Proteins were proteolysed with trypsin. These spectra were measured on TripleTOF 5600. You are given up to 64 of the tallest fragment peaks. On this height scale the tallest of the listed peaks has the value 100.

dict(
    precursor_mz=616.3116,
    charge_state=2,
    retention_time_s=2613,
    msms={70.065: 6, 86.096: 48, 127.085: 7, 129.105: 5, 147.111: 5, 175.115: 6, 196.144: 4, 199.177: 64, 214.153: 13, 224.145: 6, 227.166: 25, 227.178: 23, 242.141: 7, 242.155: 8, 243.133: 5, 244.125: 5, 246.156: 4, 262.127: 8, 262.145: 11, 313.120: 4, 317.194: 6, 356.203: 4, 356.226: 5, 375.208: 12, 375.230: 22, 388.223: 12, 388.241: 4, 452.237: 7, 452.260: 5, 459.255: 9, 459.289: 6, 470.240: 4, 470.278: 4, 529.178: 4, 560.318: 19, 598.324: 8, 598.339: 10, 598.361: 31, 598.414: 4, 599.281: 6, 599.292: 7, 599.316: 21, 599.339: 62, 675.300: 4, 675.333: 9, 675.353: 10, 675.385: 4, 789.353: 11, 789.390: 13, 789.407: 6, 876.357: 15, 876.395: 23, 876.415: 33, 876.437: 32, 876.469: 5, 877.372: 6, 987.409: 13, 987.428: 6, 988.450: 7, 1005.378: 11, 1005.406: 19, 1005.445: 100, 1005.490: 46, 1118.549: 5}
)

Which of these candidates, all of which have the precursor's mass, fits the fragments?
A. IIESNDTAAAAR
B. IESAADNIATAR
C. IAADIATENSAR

IIESNDTAAAAR (A). Ion types: b and y; matched: 13 for A, 4 for B and 3 for C.

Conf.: 0.99
Fragment ions: y1 (175.115), y2 (246.156), y3 (317.194), y4 (388.223), y5 (459.255), y6 (560.318), y7 (675.333), y8 (789.390), y9 (876.415), y10 (1005.445), y11 (1118.549), b2 (227.178), b3 (356.226), y10-H2O (987.428), y10-NH3 (988.450), a2 (199.177), internal IE (243.133), internal TAA (244.125), imm. L/I (86.096)